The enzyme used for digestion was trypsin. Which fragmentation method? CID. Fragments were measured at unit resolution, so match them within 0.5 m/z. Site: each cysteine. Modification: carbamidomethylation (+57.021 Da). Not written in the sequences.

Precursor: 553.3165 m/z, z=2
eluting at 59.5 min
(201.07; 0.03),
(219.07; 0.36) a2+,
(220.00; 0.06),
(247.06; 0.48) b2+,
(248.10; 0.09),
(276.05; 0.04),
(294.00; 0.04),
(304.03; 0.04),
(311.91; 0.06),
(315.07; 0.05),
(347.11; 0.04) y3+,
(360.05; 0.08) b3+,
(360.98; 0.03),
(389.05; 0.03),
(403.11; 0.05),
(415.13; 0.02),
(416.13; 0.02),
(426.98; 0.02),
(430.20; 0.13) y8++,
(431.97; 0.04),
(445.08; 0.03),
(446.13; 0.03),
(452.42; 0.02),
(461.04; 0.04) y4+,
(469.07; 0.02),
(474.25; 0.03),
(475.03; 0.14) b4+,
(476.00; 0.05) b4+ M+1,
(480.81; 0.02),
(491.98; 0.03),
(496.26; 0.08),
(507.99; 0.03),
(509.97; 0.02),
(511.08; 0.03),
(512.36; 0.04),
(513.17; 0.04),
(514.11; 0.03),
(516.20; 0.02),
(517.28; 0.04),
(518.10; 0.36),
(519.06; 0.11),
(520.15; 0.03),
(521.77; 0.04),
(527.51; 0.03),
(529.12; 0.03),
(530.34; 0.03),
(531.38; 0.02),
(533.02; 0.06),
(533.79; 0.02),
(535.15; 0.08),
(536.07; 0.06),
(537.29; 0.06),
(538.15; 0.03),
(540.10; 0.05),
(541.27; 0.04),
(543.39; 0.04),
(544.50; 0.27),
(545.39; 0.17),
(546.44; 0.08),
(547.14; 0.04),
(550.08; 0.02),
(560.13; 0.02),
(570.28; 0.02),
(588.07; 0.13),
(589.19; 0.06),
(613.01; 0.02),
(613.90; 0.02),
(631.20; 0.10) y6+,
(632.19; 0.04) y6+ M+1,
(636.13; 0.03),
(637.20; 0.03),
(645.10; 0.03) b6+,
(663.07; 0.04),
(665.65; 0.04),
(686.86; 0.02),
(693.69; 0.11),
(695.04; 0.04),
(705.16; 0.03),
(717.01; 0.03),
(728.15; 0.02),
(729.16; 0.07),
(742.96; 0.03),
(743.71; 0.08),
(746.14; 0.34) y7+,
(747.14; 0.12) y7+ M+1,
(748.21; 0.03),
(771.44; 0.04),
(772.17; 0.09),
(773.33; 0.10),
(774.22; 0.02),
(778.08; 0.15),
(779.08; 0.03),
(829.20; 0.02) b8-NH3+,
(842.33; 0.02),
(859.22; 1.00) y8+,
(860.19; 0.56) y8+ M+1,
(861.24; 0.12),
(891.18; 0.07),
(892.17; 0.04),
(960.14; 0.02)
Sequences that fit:
  FVIDVANSIK, 0.80
Measured neutral mass: 1104.618 Da